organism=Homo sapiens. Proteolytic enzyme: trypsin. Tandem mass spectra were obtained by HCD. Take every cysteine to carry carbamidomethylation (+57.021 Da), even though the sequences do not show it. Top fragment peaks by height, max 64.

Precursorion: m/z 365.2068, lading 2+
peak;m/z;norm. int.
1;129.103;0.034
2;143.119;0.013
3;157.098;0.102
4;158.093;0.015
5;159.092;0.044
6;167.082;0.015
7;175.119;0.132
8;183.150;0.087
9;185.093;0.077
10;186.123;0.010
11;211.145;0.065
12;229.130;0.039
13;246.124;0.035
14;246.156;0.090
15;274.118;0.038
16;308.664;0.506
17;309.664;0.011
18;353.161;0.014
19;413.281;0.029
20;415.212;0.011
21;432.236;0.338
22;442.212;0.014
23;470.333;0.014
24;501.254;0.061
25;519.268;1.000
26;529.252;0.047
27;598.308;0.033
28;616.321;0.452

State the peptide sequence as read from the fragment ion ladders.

A precursor at m/z 365.2068 with charge 2+ means a neutral mass of 728.399 Da.

y ladder as read from the C-terminus, with water plus a proton (19.018) as the base:
y1 175.119: +156.101 = R
y2 246.156: +71.037 = A
y3 432.236: +186.080 = W
y4 519.268: +87.032 = S
y5 616.321: +97.053 = P
MH+ minus the last y ion: 113.09 = L/I

Peptide matched to the spectrum: LPSWAR, computed mass 728.397 Da. The masses do not tell L from I, so that choice is not read from the ladders.

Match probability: 0.99
Explained peaks: 519.268 y4, 308.664 y5++, 616.321 y5, 432.236 y3, 175.119 y1, 157.098 int. PS-CO, 246.156 y2, 183.150 a2, 185.093 int. PS, 211.145 b2, 501.254 y4-H2O, 159.092 W immonium, 229.130 y2-NH3, 274.118 int. SW, 246.124 int. SW-CO, 598.308 y5-H2O, 158.093 y1-NH3, 167.082 int. PS-H2O, 442.212 int. PSWA, 415.212 y3-NH3